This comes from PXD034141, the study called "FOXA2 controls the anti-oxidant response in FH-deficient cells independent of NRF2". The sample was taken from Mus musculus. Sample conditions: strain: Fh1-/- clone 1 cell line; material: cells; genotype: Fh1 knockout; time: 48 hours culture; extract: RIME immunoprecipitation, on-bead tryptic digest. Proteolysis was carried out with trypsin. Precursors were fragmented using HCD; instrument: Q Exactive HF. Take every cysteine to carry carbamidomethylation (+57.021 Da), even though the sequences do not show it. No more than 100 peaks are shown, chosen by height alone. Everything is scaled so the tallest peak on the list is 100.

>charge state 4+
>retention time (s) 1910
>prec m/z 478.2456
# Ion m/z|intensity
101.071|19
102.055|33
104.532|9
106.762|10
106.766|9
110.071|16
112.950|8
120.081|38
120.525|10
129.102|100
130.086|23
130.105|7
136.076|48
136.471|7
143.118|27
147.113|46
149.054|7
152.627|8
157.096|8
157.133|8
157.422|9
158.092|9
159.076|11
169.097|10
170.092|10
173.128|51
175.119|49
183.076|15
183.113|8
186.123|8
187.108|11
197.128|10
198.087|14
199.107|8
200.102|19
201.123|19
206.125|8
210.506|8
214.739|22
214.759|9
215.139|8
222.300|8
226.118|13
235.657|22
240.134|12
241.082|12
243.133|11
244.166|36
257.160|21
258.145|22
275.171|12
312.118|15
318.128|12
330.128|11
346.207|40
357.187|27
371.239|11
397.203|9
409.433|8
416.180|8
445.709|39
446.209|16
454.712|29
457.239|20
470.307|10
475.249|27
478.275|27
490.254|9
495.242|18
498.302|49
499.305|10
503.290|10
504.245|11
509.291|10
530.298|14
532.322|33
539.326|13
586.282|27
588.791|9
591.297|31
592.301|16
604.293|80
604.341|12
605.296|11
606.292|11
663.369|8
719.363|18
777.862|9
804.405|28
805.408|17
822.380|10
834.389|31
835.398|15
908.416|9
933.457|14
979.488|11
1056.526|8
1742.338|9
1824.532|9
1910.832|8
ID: AREPHTESVVSIEEAQK (confidence 99%)
Modified residues: none
Formula: C80H132N24O30
Calculated mass: 1908.9541 Da
Mass error: -0.4 ppm
Share of listed intensity explained: 44%
Bonds covered: 10 of 16
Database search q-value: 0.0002
Species: Mus musculus
Assigned peaks:
129.102 y(1)-H2O
604.293 y(5)
147.113 y(1)
346.207 y(3)
445.709 b(8)-H2O++
102.055 imm(E)
591.297 b(5)
454.712 b(8)++
804.405 y(7)
357.187 b(3)
475.249 y(4)
586.282 y(5)-H2O
130.086 y(1)-NH3
258.145 y(2)-NH3
257.160 y(2)-H2O
457.239 y(4)-H2O
101.071 imm(Q)
495.242 b(9)-H2O++
805.408 y(7) iso1
446.209 b(8)-H2O++ iso1
592.301 b(5) iso1
110.071 imm(H)
312.118 int(EEA-H2O)
275.171 y(2)
318.128 int(TES)
605.296 y(5) iso1
330.128 int(EEA)
504.245 b(9)++
170.092 b(3)-H2O++
908.416 b(8)
588.791 b(11)-NH3++
130.105 y(1)-H2O iso1